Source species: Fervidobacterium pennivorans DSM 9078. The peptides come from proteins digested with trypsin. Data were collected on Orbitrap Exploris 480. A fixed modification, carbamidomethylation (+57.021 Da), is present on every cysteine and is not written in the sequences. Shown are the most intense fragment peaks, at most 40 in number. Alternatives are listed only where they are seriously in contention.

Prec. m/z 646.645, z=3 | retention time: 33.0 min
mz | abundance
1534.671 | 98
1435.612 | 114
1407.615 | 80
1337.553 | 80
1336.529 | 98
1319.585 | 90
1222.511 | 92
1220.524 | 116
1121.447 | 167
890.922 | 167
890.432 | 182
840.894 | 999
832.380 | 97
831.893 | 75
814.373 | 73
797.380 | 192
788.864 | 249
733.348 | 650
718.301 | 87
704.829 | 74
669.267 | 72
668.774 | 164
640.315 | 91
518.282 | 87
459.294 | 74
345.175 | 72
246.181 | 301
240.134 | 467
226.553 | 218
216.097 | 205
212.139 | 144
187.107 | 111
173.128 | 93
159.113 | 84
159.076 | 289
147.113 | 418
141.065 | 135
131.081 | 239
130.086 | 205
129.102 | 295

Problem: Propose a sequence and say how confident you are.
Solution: GTVSQGEDEYRGAENVVK
Certainty: secure, 99%
Other candidates: none

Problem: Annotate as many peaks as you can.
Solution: y1-18 (129.102), y1-17 (130.086), a2 (131.081), b2-18 (141.065), y1 (147.113), b2 (159.076), int(VS-28) (159.113), y3(2+) (173.128), int(VS) (187.107), int(SQ) (216.097), b3-18 (240.134), y2 (246.181), b4 (345.175), y4 (459.294), y9(2+) (518.282), y11(2+) (640.315), y12(2+) (704.829), y13(2+) (733.348), y14-17(2+) (788.864), y14(2+) (797.380), y15-18(2+) (831.893), y15-17(2+) (832.380), y15(2+) (840.894), y16(2+) (890.432)

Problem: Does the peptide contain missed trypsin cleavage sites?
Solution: It contains 1, located after R11.

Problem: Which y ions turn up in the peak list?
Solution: y1, y2, y3, y4, y9, y11, y12, y13, y14, y15 and y16.

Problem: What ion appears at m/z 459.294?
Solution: The ion observed at m/z 459.294 is y4. It represents the last 4 residues (NVVK), charge 1+.

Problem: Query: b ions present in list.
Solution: b2 and b4.